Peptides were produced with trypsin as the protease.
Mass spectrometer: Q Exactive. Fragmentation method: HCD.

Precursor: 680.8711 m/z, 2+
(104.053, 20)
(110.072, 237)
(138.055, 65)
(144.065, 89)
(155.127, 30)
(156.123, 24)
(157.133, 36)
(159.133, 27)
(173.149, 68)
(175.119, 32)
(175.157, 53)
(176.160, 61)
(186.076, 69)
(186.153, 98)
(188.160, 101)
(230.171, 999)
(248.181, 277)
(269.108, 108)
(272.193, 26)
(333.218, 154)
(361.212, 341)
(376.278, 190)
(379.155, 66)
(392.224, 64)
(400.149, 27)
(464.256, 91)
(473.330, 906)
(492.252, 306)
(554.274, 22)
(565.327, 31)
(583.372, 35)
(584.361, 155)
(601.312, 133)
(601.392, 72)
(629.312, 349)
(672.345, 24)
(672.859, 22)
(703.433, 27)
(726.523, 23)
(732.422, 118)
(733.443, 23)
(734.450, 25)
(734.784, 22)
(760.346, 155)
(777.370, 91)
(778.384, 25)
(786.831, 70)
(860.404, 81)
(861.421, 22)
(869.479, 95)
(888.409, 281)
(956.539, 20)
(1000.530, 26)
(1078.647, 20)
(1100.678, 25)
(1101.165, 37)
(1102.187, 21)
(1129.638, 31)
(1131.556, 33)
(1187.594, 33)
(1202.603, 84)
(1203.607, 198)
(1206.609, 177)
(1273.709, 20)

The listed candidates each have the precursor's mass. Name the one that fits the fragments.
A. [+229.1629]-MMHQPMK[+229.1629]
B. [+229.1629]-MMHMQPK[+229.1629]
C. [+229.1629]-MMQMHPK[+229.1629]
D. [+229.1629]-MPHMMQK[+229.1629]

Candidate B, [+229.1629]-MMHMQPK[+229.1629]. Compare the matched b and y ions: 7 for A, 11 for B, 7 for C and 3 for D.

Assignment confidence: 0.99
Assigned peaks:
- 104.053: M immonium
- 110.072: H immonium
- 230.171: tag ion
- 269.108: MH internal
- 333.218: a1
- 361.212: b1
- 376.278: y1
- 400.149: MHM internal
- 464.256: a2
- 473.330: y2
- 492.252: b2
- 584.361: y3-NH3
- 601.312: a3
- 601.392: y3
- 629.312: b3
- 732.422: y4
- 760.346: b4
- 869.479: y5
- 888.409: b5
- 1000.530: y6